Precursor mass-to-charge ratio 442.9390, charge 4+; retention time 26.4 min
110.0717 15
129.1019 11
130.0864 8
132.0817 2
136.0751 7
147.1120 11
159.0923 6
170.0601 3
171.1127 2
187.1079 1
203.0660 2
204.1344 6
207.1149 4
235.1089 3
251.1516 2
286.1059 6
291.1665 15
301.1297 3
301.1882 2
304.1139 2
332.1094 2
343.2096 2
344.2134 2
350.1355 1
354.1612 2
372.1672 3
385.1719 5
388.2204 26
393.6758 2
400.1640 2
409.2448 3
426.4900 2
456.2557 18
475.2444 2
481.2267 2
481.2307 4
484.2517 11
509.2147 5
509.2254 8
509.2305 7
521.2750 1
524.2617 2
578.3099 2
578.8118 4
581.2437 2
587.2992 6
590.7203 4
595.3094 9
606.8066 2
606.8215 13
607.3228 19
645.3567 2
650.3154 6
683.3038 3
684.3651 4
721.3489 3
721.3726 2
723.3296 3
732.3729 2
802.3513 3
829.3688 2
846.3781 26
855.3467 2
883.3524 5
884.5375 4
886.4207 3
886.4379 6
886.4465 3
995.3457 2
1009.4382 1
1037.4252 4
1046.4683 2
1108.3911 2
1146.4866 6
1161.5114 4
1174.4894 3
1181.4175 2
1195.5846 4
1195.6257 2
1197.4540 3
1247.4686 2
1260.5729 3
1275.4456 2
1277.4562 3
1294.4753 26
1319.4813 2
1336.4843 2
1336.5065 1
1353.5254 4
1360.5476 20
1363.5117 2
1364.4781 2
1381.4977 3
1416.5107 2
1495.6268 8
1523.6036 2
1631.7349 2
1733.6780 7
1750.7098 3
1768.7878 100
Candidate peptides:
1. WTQNPSQDQGNSPSGK with a potassium ion in place of a proton (+37.956 Da) (unlocalised) (confidence 0.40)
Neutral mass: 1767.727 Da
Ions assigned: y1-H2O = 129.1019, y1-NH3 = 130.0864, y1 = 147.1120, immonium W = 159.0923, y2-NH3 = 187.1079, y2 = 204.1344, y3 = 291.1665, y4 = 388.2204, y5 = 475.2444, b8 = 995.3457, y10-H2O = 1037.4252, b11-NH3 = 1277.4562, b11 = 1294.4753, y13-NH3 = 1336.5065, y13 = 1353.5254, b12-H2O = 1363.5117, b12-NH3 = 1364.4781, b12 = 1381.4977

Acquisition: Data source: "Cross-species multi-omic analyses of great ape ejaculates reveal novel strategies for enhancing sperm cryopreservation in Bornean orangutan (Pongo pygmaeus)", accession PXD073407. Species in the dataset: Pan troglodytes and Pongo pygmaeus. enzyme=trypsin. What were the spectra measured on? Orbitrap Fusion.